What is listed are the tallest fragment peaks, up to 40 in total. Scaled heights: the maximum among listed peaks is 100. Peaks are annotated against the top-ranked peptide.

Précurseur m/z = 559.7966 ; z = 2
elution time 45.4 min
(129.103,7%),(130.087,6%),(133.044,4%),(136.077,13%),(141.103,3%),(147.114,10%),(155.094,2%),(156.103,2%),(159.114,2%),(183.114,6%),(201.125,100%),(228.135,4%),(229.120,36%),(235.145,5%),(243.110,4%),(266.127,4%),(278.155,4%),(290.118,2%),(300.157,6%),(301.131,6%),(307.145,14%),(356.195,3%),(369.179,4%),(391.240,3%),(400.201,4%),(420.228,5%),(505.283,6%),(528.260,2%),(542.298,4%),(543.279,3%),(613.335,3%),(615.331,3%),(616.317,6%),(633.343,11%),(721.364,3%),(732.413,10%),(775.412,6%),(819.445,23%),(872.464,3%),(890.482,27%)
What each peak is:
y1 147.114
y2 278.155
y3 391.240
y4 505.283
y5 633.343
y6 732.413
y7 819.445
y8 890.482
b2 229.120
b3 300.157
y1-H2O 129.103
y1-NH3 130.087
y5-NH3 616.317
y8-H2O 872.464
b4-H2O 369.179
a2 201.125
internal VQ 228.135
internal QN 243.110
internal QNL 356.195
Match: DLASVQNLMK, secure, 99%
Modifications: none
Elemental formula: C47H83N13O16S
Precursor error: -1.3 ppm
Matched intensity: 74%
Backbone bonds with an ion: 8 of 9
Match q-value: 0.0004
From protein: Spectrin alpha chain isoform X1 (LOC113494614, A0A7E5VKL6)
Position in protein: 1661-1670
Neutral mass: 1117.579 Da
Residues the ladder does not order: D1-L2

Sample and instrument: Species of origin: Trichoplusia ni. Conditions of this sample: strain: High Five cells; material: purified recombinant human UBR4/KCMF1/CALM1 complex with copurified insect proteins; extract: HisTrap affinity and size-exclusion purification. For digestion, trypsin was used. Instrument: Orbitrap Exploris 480; fragmentation: HCD.